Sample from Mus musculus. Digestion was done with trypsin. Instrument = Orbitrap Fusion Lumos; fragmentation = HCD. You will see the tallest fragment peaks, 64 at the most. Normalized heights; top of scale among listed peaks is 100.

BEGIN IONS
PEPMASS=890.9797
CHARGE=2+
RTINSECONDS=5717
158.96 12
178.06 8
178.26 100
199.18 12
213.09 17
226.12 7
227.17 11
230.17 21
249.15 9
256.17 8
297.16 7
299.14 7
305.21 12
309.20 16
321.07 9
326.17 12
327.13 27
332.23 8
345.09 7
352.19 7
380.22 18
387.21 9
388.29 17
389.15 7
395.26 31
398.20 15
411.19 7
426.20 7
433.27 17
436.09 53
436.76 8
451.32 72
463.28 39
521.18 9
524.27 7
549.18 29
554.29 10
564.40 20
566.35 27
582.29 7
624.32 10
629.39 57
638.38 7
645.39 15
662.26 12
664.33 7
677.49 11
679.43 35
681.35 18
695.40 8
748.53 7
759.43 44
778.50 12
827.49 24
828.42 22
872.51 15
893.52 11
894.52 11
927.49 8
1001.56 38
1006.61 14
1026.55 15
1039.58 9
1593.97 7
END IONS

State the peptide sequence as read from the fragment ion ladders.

The precursor sits at m/z 890.9797 with charge 2+, so the neutral mass is 1779.945 Da.

The y series goes from the C-terminus, and its starting value is water plus a proton (19.018):
y1 451.32: +432.30 = K(+304.21)
y2 566.35: +115.03 = D
y3 679.43: +113.08 = L/I
y4 778.50: +99.07 = V
y5 893.52: +115.02 = D
y6 1006.61: +113.09 = L/I
How far from the last y ion to MH+? 774.34 = a stretch of undetermined residues

Series: b; read from: N-terminus; start: a proton (1.007):
b2 227.17: +226.16 = a gap consistent with L/I + L/I
b3 387.21: +160.04 = C(+57.02)
b5 662.26: +275.05 = a gap consistent with C(+57.02) + D

From b 662.26, y 1006.61 and the neutral mass: 113.09 = L/I

Sequence with mass gaps: (226.16 Da)C[+57.0215](275.05 Da)LLDVLDK[+304.2071]. Any L could be I.

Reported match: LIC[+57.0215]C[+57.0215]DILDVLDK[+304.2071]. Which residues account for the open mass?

226.16 Da is LI, whose residues add up to 226.168.
275.05 Da is C[+57.0215]D, whose residues add up to 275.058.
Total: 1779.944 Da calculated, 1779.945 Da from the precursor.

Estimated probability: 0.99
Marked peaks:
199.18: a2
227.17: b2
305.21: tag ion
387.21: b3
451.32: y1
566.35: y2
662.26: b5
679.43: y3
778.50: y4
893.52: y5
894.52: y5 M+1
1006.61: y6